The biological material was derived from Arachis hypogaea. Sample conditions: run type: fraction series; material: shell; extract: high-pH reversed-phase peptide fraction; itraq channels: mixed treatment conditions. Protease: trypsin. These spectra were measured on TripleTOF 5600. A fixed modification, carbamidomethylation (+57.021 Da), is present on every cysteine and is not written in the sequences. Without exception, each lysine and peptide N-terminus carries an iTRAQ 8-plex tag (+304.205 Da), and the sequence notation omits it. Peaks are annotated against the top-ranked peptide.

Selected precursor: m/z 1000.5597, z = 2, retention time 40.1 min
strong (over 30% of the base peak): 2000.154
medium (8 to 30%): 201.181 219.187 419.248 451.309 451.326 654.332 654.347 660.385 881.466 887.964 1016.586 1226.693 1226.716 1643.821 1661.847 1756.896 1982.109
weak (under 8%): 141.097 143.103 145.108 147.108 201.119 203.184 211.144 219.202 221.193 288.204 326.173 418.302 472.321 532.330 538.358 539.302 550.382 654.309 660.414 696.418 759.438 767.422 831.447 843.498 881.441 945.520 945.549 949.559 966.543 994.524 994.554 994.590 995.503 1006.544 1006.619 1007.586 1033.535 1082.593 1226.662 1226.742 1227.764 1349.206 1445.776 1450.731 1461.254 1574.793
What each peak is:
y1 +K: 451.326
y2 +V: 550.382
b3 +SFD: 654.347
b4 +L: 767.422
b5 +N: 881.466
b6 +L: 994.554
b10: 1450.731
Best candidate: SFDLNLPVEMVK (strong, 90%)
Modified residues: only the fixed ones; Molecular formula: C77[13C]14H150N20[15N]2O25S; Explained intensity: 11%; Cleavages seen: 6 of 11; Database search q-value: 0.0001; Observed mass: 1999.105 Da; Order not shown by the fragments: S1-D3, P7-M10
Looks chimeric with: GFERPSPIQEESIPIALTGSDILAR (3+, m/z 1000.89): y4 472.321, y12 1226.716, b10 1445.776, b12 1661.847